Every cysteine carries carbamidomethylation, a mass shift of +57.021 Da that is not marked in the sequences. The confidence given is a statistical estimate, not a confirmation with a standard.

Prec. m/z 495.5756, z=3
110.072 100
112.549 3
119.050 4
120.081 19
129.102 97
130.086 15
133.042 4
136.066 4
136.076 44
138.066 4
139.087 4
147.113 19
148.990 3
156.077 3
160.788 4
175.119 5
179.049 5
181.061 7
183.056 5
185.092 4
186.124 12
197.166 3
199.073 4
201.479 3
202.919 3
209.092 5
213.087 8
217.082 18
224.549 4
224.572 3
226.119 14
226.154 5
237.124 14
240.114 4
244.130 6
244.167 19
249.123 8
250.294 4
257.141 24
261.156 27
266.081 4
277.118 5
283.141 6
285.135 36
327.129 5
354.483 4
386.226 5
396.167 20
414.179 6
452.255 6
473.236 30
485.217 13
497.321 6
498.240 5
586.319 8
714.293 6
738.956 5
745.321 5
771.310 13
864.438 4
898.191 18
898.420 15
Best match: HFEANN(deam)GKLPDNK
Assignment confidence: fairly high
Lower-ranked matches: HFEAN(deam)NGKLPDNK, very low
Positional isomers that this scan does not fully resolve.
Modified residues: deamidation on N6
Elemental formula: C64H97N19O22
Theoretical neutral mass: 1483.7056 Da
Mass error: -0.4 ppm
Matched intensity: 66%
Backbone bonds with an ion: 9 of 12
Precursor neutral mass: 1483.705 Da
Order not shown by the fragments: H1-F2, N5-N6, P10-D11
Annotation for the first candidate:
110.07,immonium H
120.08,immonium F
129.10,y1-H2O
130.09,y1-NH3
147.11,y1
185.09,internal PD-CO
186.12,internal GK
213.09,internal PD
237.12,y4 2+
244.13,y2-NH3
249.12,internal FE-CO
257.14,a2
261.16,y2
277.12,internal FE
285.14,b2
327.13,internal PDN
386.23,y7 2+
396.17,b3-H2O
414.18,b3
473.24,y4
485.22,b4
498.24,b9-NH3 2+
586.32,y5
714.29,b6
771.31,b7

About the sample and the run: Sample organism: Homo sapiens. Sample conditions: material: cells; genotype: EGFR Y998A; treatment: EGF; extract: EGFR immunoprecipitate; method: AP-MS, Q Exactive. Protease for the digest: trypsin. How were the ions fragmented? By HCD.